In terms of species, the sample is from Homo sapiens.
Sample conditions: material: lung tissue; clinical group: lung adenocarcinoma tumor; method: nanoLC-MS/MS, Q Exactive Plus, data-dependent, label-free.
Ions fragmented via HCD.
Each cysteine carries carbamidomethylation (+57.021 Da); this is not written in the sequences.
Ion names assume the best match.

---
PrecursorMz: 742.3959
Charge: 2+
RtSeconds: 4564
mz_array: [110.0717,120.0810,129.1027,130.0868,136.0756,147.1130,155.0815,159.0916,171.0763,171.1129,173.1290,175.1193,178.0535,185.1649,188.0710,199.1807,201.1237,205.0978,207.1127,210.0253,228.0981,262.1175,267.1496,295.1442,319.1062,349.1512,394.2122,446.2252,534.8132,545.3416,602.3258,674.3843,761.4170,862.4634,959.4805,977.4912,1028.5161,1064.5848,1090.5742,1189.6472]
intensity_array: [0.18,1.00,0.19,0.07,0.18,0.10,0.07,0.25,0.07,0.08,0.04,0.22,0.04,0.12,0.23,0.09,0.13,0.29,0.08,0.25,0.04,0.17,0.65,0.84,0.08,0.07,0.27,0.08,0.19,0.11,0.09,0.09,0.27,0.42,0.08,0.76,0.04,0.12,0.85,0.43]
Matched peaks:
  175.1193 y1 +R
  545.3416 y5
  674.3843 y6 +E
  761.4170 y7 +S
  862.4634 y8 +T
  977.4912 y9 +D
  1090.5742 y10 +L
  1189.6472 y11 +V
  295.1442 b2 +FF
  394.2122 b3 +V
  959.4805 y9-H2O
  267.1496 a2
  171.1129 internal VA
  120.0810 imm(F)
Candidates: {"FFVLDTSESVALR": "99%"}
Molecular formula: C68H106N16O21
Share of listed intensity explained: 65%
Protein match: Collagen alpha-1(VI) chain (COL6A1, P12109)
Taxon: Homo sapiens
Measured neutral mass: 1482.777 Da
Order not fixed by the main ion series: S9-L12